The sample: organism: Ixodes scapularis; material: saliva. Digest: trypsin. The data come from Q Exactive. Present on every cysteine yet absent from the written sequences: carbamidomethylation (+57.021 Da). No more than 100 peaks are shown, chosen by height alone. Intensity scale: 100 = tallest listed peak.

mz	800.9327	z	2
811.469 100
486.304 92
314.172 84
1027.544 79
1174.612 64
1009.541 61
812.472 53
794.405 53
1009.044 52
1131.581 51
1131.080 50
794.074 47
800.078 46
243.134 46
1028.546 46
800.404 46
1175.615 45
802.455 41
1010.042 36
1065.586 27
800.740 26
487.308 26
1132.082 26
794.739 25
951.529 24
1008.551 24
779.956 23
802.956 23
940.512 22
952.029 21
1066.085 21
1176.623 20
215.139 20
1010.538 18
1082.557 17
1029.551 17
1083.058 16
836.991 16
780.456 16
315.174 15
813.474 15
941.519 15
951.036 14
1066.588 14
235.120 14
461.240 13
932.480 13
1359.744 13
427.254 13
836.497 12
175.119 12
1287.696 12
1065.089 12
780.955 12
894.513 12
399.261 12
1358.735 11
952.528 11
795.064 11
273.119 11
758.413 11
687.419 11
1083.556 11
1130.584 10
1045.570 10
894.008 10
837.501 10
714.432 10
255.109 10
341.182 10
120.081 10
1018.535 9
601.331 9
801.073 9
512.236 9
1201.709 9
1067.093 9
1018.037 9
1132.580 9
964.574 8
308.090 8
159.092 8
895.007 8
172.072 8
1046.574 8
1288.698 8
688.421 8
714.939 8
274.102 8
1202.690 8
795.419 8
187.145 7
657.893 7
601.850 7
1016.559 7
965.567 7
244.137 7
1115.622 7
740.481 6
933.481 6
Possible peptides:
1) IEALFSEPLDPLTR (prob. 99%)
Molecular formula: C73H117N17O23
Calculated mass: 1599.8508 Da
Error: +0.0 ppm
Backbone bonds with an ion: 9 of 13
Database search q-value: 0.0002
Residues the ladder does not order: I1-E2, P8-L9, P11-T13
Ions assigned: 120.08 (imm F), 175.12 (y(1)), 215.14 (a(2)), 243.13 (b(2)), 244.14 (b(2) 13C), 314.17 (b(3)), 315.17 (b(3) 13C), 399.26 (a(4)), 427.25 (b(4)), 461.24 (internal EALF), 486.30 (y(4)), 487.31 (y(4) 13C), 601.33 (y(5)), 811.47 (y(7)), 812.47 (y(7) 13C), 813.47 (y(7) 13C2), 940.51 (y(8)), 941.52 (y(8) 13C), 1027.54 (y(9)), 1028.55 (y(9) 13C), 1029.55 (y(9) 13C2), 1174.61 (y(10)), 1175.62 (y(10) 13C), 1176.62 (y(10) 13C2), 1287.70 (y(11)), 1288.70 (y(11) 13C), 1358.74 (y(12)), 1359.74 (y(12) 13C)